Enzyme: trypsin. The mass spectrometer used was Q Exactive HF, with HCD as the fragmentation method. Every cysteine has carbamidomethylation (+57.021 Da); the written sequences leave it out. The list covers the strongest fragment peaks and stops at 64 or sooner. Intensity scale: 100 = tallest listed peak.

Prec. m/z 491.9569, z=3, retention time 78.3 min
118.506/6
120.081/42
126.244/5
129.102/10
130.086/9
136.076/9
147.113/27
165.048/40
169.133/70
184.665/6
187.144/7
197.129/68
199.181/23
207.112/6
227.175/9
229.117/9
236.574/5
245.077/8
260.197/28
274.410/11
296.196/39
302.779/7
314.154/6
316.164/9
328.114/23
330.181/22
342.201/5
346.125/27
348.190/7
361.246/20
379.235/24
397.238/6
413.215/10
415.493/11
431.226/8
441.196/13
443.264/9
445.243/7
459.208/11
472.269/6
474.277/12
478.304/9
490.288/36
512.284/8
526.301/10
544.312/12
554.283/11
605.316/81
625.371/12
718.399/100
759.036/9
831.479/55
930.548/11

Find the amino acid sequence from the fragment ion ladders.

The precursor ion at m/z 491.9569 carries charge 3+, so its neutral mass is 1472.849 Da.

From a start of water plus a proton (19.018), the y ions read from the C-terminal end:
y1 147.113: +128.095 = K
y2 260.197: +113.084 = L/I
y3 361.246: +101.049 = T
y4 490.288: +129.042 = E
y5 605.316: +115.028 = D
y6 718.399: +113.083 = L/I
y7 831.479: +113.080 = L/I
y8 930.548: +99.069 = V
Interval from the last y ion to the full peptide (MH+): 543.31 = residues left unassigned

Series: b; read from: N-terminus; start: a proton (1.007):
b ion 348.190: +347.183 = residues left unassigned
b ion 445.243: +97.053 = P
b ion 544.312: +99.069 = V

Reading, N- to C-terminus: <gap 347.183>PVVLLDETLK (unresolved stretches are given as masses). L is written for L/I.

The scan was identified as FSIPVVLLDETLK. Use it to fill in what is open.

The gap of 347.183 is FSI, calculated 347.185.
The whole peptide comes to 1472.849 Da, against 1472.849 measured.

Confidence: almost certain, 99%
Peak annotations: immonium F 120.081; y1-H2O 129.102; y1-NH3 130.086; y1 147.113; PV-CO internal 169.133; PV internal 197.129; LL-CO internal 199.181; a2 207.112; LL internal 227.175; LD internal 229.117; DE internal 245.077; y2 260.197; PVV internal 296.196; DET-H2O internal 328.114; b3-H2O 330.181; LLD internal 342.201; DET internal 346.125; b3 348.190; y3 361.246; b4 445.243; LDET internal 459.208; y4 490.288; b5-H2O 526.301; b5 544.312; y5 605.316; b6-H2O 625.371; y6 718.399; y7 831.479; y8 930.548